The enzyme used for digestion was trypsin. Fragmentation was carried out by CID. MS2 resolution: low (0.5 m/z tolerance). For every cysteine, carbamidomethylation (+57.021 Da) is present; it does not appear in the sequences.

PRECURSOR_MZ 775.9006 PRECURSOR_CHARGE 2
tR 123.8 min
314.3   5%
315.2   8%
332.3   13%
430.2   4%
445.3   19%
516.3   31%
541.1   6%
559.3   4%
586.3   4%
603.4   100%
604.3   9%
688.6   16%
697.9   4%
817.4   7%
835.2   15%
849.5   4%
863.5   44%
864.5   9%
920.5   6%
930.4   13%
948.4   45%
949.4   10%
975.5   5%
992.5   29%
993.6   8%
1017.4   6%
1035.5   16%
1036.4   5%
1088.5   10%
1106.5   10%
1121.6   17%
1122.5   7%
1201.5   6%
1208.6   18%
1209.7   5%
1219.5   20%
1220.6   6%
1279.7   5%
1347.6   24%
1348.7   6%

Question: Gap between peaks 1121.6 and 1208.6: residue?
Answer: The peaks are 87.0 apart, matching serine (S) with residue mass 87.0.

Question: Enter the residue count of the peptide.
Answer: Peptide length = 15 residues.

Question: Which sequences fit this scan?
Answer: GVDASEEFLSALKGK
How sure: 90%

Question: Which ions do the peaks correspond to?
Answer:
- 332.3: y3
- 445.3: y4
- 516.3: y5
- 603.4: y6
- 863.5: y8
- 992.5: y9
- 1121.6: y10
- 1208.6: y11
- 1279.7: y12
- 697.9: y13++
- 430.2: b5
- 559.3: b6
- 835.2: b8
- 948.4: b9
- 1035.5: b10
- 1106.5: b11
- 1219.5: b12
- 1347.6: b13
- 314.3: y3-H2O
- 586.3: y6-NH3
- 975.5: y9-NH3
- 541.1: b6-H2O
- 817.4: b8-H2O
- 930.4: b9-H2O
- 1017.4: b10-H2O
- 1088.5: b11-H2O
- 1201.5: b12-H2O
- 920.5: a9
- 604.3: y6 isotope
- 864.5: y8 isotope
- 949.4: b9 isotope
- 993.6: y9 isotope
- 1036.4: b10 isotope
- 1122.5: y10 isotope
- 1209.7: y11 isotope
- 1220.6: b12 isotope
- 1348.7: b13 isotope